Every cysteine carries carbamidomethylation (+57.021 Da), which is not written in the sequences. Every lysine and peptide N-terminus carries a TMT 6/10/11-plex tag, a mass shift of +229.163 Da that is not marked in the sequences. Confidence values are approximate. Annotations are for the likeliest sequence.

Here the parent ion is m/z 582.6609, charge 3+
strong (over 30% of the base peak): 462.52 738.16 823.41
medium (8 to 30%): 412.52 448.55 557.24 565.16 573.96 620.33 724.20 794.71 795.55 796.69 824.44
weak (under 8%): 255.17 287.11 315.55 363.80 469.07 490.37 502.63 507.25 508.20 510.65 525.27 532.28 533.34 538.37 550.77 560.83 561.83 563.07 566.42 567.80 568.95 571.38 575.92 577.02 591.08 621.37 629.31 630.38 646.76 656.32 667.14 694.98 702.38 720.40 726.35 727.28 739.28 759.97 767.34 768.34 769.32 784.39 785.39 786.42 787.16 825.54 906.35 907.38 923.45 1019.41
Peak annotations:
532.28 y4
629.31 y5 +P
726.35 y6 +P
363.80 y6²⁺
823.41 y7 +P
412.52 y7²⁺
507.25 b2 +NY
767.34 b4 +LF
923.45 b5 +R
462.52 b5²⁺
656.32 b9²⁺
738.16 b10²⁺ +Y
786.42 b11²⁺ +P
620.33 b3 or y10²⁺
508.20 b2 isotope
727.28 y6 isotope
824.44 y7 isotope
Best match: NYLFRPPPPYPR (99%)
Modifications: only the fixed ones
Theoretical neutral mass: 1744.9616 Da
Intensity explained: 50%
Bonds covered: 9 of 11
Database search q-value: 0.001
Protein match: Tyrosine-protein phosphatase non-receptor type 14 (PTPN14, Q15678)
Position in protein: 561-572
Protein's organism: Homo sapiens
Order not fixed by the main ion series: N1-Y2, L3-F4

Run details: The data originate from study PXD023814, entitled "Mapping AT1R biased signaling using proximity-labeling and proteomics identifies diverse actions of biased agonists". Origin (species): Homo sapiens. Peptides were produced with trypsin as the protease. The fragments were produced by CID. Fragments were measured at unit resolution, so match them within 0.5 m/z.